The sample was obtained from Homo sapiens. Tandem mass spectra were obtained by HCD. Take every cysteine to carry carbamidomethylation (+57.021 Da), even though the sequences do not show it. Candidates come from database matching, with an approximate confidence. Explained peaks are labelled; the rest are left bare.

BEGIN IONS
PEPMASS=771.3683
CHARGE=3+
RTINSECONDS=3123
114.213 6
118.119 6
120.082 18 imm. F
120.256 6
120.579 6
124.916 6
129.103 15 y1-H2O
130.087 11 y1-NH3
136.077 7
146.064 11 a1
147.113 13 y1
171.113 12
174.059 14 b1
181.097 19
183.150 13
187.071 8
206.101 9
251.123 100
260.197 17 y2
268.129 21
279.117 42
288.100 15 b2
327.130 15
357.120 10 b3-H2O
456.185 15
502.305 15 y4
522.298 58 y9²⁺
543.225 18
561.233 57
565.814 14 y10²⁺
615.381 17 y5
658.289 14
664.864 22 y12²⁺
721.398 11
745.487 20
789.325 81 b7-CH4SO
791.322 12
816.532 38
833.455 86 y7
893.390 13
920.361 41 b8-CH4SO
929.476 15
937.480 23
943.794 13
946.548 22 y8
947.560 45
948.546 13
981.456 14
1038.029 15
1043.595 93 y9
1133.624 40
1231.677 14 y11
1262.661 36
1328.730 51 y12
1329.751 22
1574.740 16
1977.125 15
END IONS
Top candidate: [Acetyl]-MNSFSPM[Oxidation]MPTSPLSMINQIK
Confidence: possible, 55%
Next best: [Acetyl]-MNSFSPMM[Oxidation]PTSPLSMINQIK (possible, 40%)
Organism: Homo sapiens